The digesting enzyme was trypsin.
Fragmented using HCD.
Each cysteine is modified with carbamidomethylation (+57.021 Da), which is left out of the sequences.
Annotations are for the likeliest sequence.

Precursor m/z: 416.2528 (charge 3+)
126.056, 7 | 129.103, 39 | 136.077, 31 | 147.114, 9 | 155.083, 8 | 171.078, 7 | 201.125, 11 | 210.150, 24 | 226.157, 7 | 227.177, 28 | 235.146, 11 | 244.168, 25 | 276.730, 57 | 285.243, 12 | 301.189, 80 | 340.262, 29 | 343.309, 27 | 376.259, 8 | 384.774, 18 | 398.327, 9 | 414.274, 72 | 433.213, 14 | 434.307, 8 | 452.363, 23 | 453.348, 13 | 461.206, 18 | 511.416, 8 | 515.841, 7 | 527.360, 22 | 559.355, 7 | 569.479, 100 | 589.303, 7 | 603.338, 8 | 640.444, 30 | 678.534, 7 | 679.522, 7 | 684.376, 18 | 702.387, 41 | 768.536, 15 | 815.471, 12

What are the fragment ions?
y1 +K at 147.11, y2 +P at 244.17, y3 +G at 301.19, y4 +I at 414.27, y5 +L at 527.36, y6 +L at 640.44, y7 +K at 768.54, y7++ at 384.77, y8++ +V at 434.31, y9++ +Y at 515.84, y10++ +S at 559.36, y1-H2O at 129.10, y2-H2O at 226.16, y7-NH3++ at 376.26, b4-H2O at 461.21, b5-H2O at 589.30, b6-H2O at 702.39, b7-H2O at 815.47, internal GP at 155.08, internal LL at 227.18, internal LLI at 340.26, imm. Y at 136.08

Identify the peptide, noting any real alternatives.
ESYVKLLIGPK
Confidence: high

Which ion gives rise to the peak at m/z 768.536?
Assignment for m/z 768.536: y7, i.e. the last 7 residues (KLLIGPK), charge 1+.

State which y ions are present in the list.
y1, y2, y3, y4, y5, y6, y7, y8, y9 and y10.